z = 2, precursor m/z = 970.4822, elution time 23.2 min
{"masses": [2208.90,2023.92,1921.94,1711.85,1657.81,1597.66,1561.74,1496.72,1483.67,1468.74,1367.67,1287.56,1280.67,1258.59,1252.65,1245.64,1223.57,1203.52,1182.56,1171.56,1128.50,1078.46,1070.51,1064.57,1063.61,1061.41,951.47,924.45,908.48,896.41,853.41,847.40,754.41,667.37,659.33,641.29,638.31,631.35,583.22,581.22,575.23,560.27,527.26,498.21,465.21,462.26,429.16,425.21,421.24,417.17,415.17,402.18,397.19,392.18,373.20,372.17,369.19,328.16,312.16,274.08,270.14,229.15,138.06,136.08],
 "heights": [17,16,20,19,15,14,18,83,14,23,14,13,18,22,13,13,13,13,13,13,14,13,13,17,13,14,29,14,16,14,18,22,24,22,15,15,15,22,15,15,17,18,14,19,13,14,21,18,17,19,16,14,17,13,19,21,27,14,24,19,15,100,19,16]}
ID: LPWGGRSPGGVSESEAGSPL
Certainty: 0.90
Chemical formula: C84H130N24O29; Theoretical neutral mass: 1938.9436 Da; Mass error: +3.2 ppm; Intensity explained: 33%; Bonds covered: 9 of 19; Protein match: Interleukin-21 receptor (IL21R, Q9HBE5); Location: 463-482; Organism: Homo sapiens; Neutral mass: 1938.950 Da; Order taken from the database: L1-R6, P8-G9, G10-V11, S12-E13, G17-S18, P19-L20
Identified fragments: 229.15 is y_2, 373.20 is y_4, 667.37 is b_6, 754.41 is b_7, 847.40 is b_18-H2O(2+), 896.41 is b_19-NH3(2+), 908.48 is b_9, 1064.57 is b_11, 1252.65 is a_13, 1280.67 is b_13, 1367.67 is b_14, 1468.74 is y_16-H2O, 1496.72 is b_15, 1711.85 is b_18

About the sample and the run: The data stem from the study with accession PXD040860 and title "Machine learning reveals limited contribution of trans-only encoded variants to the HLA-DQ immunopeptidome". Organism of origin: Homo sapiens. Sample details: run type: fraction series; strain: IHW09031; material: HLA-homozygous B lymphoblastoid cells; medium: RPMI with 15% fetal bovine serum and sodium pyruvate; extract: HLA-DQ-bound peptides (SPVL3 antibody affinity eluate); fraction: RP-HPLC fraction 21. A protease was not used on the sample before the peptides were measured. Run on TripleTOF 5600.